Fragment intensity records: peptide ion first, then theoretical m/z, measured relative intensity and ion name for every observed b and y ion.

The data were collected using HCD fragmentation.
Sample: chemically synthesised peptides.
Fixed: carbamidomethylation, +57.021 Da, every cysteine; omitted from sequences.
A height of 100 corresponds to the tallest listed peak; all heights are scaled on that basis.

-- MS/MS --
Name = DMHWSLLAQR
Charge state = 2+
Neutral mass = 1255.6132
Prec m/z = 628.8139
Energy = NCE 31
175.1190   11 "y(1)"
303.1775   4 "y(2)"
374.2146   12 "y(3)"
384.1336   79 "b(3)"
487.2987   14 "y(4)"
505.7802   73 "y(8)++"
570.2130   10 "b(4)"
571.3004   10 "y(9)++"
600.3828   16 "y(5)"
657.2449   6 "b(5)"
687.4148   89 "y(6)"
770.3290   3 "b(6)"
873.4941   100 "y(7)"
883.4131   3 "b(7)"
1010.5530   9 "y(8)"

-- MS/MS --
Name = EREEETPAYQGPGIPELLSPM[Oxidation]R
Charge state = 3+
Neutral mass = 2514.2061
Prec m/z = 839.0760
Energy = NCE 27
175.1190   1 "y(1)"
419.2071   7 "y(3)"
471.7118   3 "b(8)++"
479.7549   29 "y(8)++"
506.2391   13 "y(4)"
536.2970   1 "y(9)++"
544.2361   2 "b(4)"
553.2435   4 "b(9)++"
613.3341   11 "y(11)++"
617.2728   4 "b(10)++"
619.3232   6 "y(5)"
641.8448   5 "y(12)++"
645.7835   11 "b(11)++"
673.2787   4 "b(5)"
694.3099   2 "b(12)++"
722.8206   11 "b(13)++"
732.4073   7 "y(6)"
774.3264   17 "b(6)"
779.3626   13 "b(14)++"
861.4499   3 "y(7)"
871.4507   3 "y(16)++"
942.4163   19 "b(8)"
958.5026   100 "y(8)"
1071.5867   2 "y(9)"
1105.4796   14 "b(9)"
1128.6082   2 "y(10)"
1225.6609   9 "y(11)"
1233.5382   17 "b(10)"
1282.6824   9 "y(12)"
1290.5597   13 "b(11)"
1410.7410   1 "y(13)"
1444.6339   5 "b(13)"
1557.7180   10 "b(14)"

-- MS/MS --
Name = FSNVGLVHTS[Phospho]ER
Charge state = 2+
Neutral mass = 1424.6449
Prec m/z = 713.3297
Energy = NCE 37
175.1190   100 "y(1)"
235.1077   63 "b(2)"
304.1616   73 "y(2)"
349.1506   93 "b(3)"
978.4404   27 "y(8)"

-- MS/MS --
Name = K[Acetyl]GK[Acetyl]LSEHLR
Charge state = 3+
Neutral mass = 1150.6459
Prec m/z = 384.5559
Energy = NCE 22
175.1190   6 "y(1)"
213.1346   13 "y(3)++"
228.1343   18 "b(2)"
277.6559   1 "y(4)++"
288.2030   13 "y(2)"
299.6816   4 "b(5)++"
321.1719   12 "y(5)++"
377.7140   15 "y(6)++"
398.2398   17 "b(3)"
425.2619   27 "y(3)"
432.7323   8 "b(7)++"
462.7667   24 "y(7)++"
491.2774   100 "y(8)++"
511.3239   7 "b(4)"
554.3045   13 "y(4)"
598.3559   3 "b(5)"
641.3365   21 "y(5)"
754.4206   16 "y(6)"

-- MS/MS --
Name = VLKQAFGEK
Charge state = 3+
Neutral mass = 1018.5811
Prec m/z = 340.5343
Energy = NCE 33
147.1128   77 "y(1)"
213.1598   6 "b(2)"
276.1554   12 "y(2)"
333.1768   100 "y(3)"
341.2547   3 "b(3)"
404.2216   20 "y(7)++"
460.7636   5 "y(8)++"
469.3133   8 "b(4)"
480.2453   67 "y(4)"
540.3504   3 "b(5)"
551.2824   60 "y(5)"
679.3409   60 "y(6)"
807.4359   21 "y(7)"

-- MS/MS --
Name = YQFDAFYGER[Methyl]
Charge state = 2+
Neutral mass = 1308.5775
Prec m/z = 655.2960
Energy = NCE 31
189.1346   6 "y(1)"
292.1292   40 "b(2)"
375.1987   8 "y(3)"
439.1976   2 "b(3)"
538.2620   15 "y(4)"
554.2245   2 "b(4)"
685.3304   17 "y(5)"
756.3675   28 "y(6)"
871.3945   32 "y(7)"
1018.4629   100 "y(8)"
1146.5215   2 "y(9)"

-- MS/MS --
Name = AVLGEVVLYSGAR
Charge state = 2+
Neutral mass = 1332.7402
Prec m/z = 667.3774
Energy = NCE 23
171.1128   40 "b(2)"
175.1190   3 "y(1)"
246.1561   3 "y(2)"
284.1969   24 "b(3)"
303.1775   20 "y(3)"
341.2183   11 "b(4)"
390.2096   34 "y(4)"
470.2609   31 "b(5)"
497.2718   2 "y(9)++"
553.2729   74 "y(5)"
569.3293   45 "b(6)"
582.3246   61 "y(11)++"
631.8588   2 "y(12)++"
666.3569   75 "y(6)"
668.3978   31 "b(7)"
765.4254   100 "y(7)"
781.4818   21 "b(8)"
864.4938   55 "y(8)"
944.5452   10 "b(9)"
993.5364   19 "y(9)"
1031.5771   6 "b(10)"
1050.5579   76 "y(10)"
1163.6418   37 "y(11)"

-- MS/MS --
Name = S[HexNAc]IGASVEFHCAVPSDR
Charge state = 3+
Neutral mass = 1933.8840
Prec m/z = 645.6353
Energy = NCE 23
175.1190   5 "y(1)"
290.1459   2 "y(2)"
474.2307   39 "y(4)"
573.2991   3 "y(5)"
644.3362   7 "y(6)"
658.8062   3 "y(11)++"
702.3223   12 "y(12)++"
737.8408   6 "y(13)++"
766.3516   100 "y(14)++"
804.3669   8 "y(7)"
941.4258   7 "y(8)"
1088.4941   9 "y(9)"
1217.5367   6 "y(10)"
1316.6052   2 "y(11)"

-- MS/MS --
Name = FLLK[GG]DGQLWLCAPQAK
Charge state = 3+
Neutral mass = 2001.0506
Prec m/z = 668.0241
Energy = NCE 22
147.1128   3 "y(1)"
218.1499   3 "y(2)"
261.1598   36 "b(2)"
337.6682   10 "y(6)++"
374.2438   9 "b(3)"
394.2102   19 "y(7)++"
443.2613   24 "y(4)"
458.7480   4 "b(7)++"
487.2498   22 "y(8)++"
514.2984   21 "y(5)"
515.2900   13 "b(8)++"
543.7919   9 "y(9)++"
607.8212   1 "y(10)++"
608.3297   34 "b(9)++"
616.3817   6 "b(4)"
636.3319   2 "y(11)++"
664.8717   22 "b(10)++"
674.3290   100 "y(6)"
693.8453   4 "y(12)++"
731.4086   5 "b(5)"
744.8870   4 "b(11)++"
780.4056   5 "b(12)++"
787.4131   77 "y(7)"
788.4301   22 "b(6)"
814.9143   27 "y(13)++"
871.4564   81 "y(14)++"
916.4887   16 "b(7)"
927.9984   6 "y(15)++"
928.4798   8 "b(15)++"
973.4924   35 "y(8)"
1029.5728   31 "b(8)"
1086.5764   7 "y(9)"
1215.6521   13 "b(9)"
1328.7361   3 "b(10)"
1386.6835   2 "y(12)"

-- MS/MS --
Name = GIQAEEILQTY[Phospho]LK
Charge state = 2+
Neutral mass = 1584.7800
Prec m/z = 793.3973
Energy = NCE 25
147.1128   10 "y(1)"
171.1128   22 "b(2)"
260.1969   16 "y(2)"
299.1714   71 "b(3)"
370.2085   30 "b(4)"
499.2511   24 "b(5)"
503.2265   29 "y(3)"
604.2742   50 "y(4)"
628.2937   23 "b(6)"
708.3445   42 "y(11)++"
732.3328   29 "y(5)"
741.3777   38 "b(7)"
845.4169   100 "y(6)"
854.4618   25 "b(8)"
958.5009   55 "y(7)"
982.5204   6 "b(9)"
1083.5681   8 "b(10)"
1087.5435   55 "y(8)"
1216.5861   52 "y(9)"
1287.6232   97 "y(10)"
1415.6818   3 "y(11)"

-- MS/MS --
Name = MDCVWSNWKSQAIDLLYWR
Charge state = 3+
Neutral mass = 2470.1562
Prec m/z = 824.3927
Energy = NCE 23
175.1190   5 "y(1)"
247.0747   8 "b(2)"
361.1983   8 "y(2)"
407.1053   32 "b(3)"
506.1738   24 "b(4)"
524.2616   24 "y(3)"
637.3456   18 "y(4)"
647.7708   3 "b(10)++"
692.2531   13 "b(5)"
696.8853   11 "y(11)++"
711.8001   8 "b(11)++"
747.3187   18 "b(12)++"
750.4297   13 "y(5)"
789.9250   11 "y(12)++"
803.8607   8 "b(13)++"
846.9465   13 "y(13)++"
861.3741   16 "b(14)++"
865.4567   42 "y(6)"
890.4625   58 "y(14)++"
917.9162   5 "b(15)++"
974.4583   11 "b(16)++"
978.5407   24 "y(7)"
983.5021   100 "y(15)++"
1033.0364   18 "y(16)++"
1049.5779   18 "y(8)"
1079.4073   3 "b(8)"
1113.0516   13 "y(17)++"
1170.5652   13 "y(18)++"
1264.6685   8 "y(10)"

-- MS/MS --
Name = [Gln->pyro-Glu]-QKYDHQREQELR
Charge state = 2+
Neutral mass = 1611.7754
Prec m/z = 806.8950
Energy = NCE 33
175.1190   16 "y(1)"
240.1343   2 "b(2)"
288.2030   27 "y(2)"
403.1976   1 "b(3)"
417.2456   1 "y(3)"
479.7569   1 "y(7)++"
518.2245   4 "b(4)"
545.3042   6 "y(4)"
548.2863   100 "y(8)++"
598.7758   2 "b(9)++"
605.7998   2 "y(9)++"
655.2834   5 "b(5)"
663.2971   5 "b(10)++"
674.3468   4 "y(5)"
687.3315   1 "y(10)++"
719.8391   4 "b(11)++"
783.3420   3 "b(6)"
939.4431   2 "b(7)"
1068.4857   2 "b(8)"
1196.5443   1 "b(9)"
1325.5869   10 "b(10)"
1438.6710   3 "b(11)"

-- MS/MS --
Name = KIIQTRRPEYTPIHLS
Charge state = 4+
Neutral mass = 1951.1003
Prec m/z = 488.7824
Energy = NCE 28
110.0706   100 "Imm-H"
219.1339   35 "y(2)"
356.1928   6 "y(3)"
462.9333   6 "b(11)+++"
495.2842   18 "b(12)+++"
532.9789   24 "b(13)+++"
570.9810   47 "y(14)+++"
578.6652   53 "b(14)+++"
608.6757   82 "y(15)+++"
693.8962   18 "b(11)++"
798.9647   65 "b(13)++"